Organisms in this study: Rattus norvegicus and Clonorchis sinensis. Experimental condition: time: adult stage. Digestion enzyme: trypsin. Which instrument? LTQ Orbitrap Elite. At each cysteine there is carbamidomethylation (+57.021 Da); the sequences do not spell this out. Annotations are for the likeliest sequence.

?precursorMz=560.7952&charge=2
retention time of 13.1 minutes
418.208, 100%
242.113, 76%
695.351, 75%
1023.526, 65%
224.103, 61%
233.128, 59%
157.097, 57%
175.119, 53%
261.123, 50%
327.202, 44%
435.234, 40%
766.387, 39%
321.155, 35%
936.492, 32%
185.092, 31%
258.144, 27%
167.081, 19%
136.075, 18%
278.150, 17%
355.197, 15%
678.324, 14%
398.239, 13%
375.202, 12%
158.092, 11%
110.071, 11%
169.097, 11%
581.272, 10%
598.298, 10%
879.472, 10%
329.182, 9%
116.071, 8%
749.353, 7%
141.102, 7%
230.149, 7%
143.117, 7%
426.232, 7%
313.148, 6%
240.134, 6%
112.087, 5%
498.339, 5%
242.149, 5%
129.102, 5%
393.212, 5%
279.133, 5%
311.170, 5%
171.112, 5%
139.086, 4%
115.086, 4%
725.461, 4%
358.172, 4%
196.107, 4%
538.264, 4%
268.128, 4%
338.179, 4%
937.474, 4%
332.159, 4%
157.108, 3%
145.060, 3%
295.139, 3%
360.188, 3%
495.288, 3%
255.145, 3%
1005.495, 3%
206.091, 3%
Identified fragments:
m/z 418.21: y3-NH3
m/z 242.11: b3
m/z 695.35: y5
m/z 1023.53: y9
m/z 224.10: b3-H2O
m/z 233.13: int PY-CO
m/z 157.10: a2
m/z 175.12: y1
m/z 261.12: int PY
m/z 327.20: a4
m/z 435.23: y3
m/z 766.39: y6
m/z 321.16: y2-NH3
m/z 936.49: y8
m/z 185.09: b2
m/z 258.14: int SGL
m/z 167.08: b2-H2O
m/z 136.08: Imm-Y
m/z 355.20: b4
m/z 678.32: y5-NH3
m/z 398.24: a5
m/z 158.09: y1-NH3
m/z 169.10: int AP
m/z 581.27: y4-NH3
m/z 598.30: y4
m/z 879.47: y7
m/z 329.18: int SGLA
m/z 749.35: y6-NH3
m/z 141.10: int AP-CO
m/z 143.12: int GL-CO
m/z 426.23: b5
m/z 240.13: int SGL-H2O
m/z 112.09: Imm-R-NH3
m/z 242.15: int GLA
m/z 171.11: int GL
m/z 338.18: y2
m/z 332.16: int APY
m/z 157.11: y1-H2O
m/z 145.06: int SG
Possible identities: {"PSGLAPYPYR": "99%"}
Modifications: none; Elemental formula: C53H77N13O14; Calculated monoisotopic mass: 1119.5713 Da; Precursor error: +4.1 ppm